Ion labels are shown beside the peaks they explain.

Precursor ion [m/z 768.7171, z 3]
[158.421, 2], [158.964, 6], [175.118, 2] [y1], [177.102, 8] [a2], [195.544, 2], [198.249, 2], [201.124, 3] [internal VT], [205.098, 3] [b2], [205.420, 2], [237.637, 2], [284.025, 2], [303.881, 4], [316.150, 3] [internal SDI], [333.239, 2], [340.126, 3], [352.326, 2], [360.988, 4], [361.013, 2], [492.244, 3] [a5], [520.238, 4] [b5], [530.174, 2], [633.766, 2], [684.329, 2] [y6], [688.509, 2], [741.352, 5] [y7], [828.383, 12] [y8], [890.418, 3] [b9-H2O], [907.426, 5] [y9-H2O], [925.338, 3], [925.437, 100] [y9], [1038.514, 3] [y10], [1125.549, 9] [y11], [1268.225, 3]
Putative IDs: {"GFSDITSVTGTLSLPSGFTSSSR": 0.90}
Theoretical neutral mass: 2303.1281 Da
Share of listed intensity explained: 78%
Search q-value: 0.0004
Protein: CARDB domain-containing protein (NVIE_028570, A0A060HUM0)
Location: 85-107
Protein's organism: Nitrososphaera viennensis
Neutral mass: 2303.129 Da
Residues the ladder does not order: G1-F2, S3-I5, T6-L12, F18-S22

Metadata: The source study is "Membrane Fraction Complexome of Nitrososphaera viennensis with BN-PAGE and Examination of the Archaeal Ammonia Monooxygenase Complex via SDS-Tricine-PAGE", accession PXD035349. Origin (species): Nitrososphaera viennensis EN76. Conditions of this sample: strain: EN76; material: membrane fraction; medium: freshwater medium with ammonium chloride and pyruvate; setting: continuous bioreactor culture; extract: n-dodecyl-beta-D-maltoside solubilised membrane proteins, gel bands. The digest was prepared with trypsin. MS used: Q Exactive HF. Charge deconvolution was applied to those fragments whose charge was readable.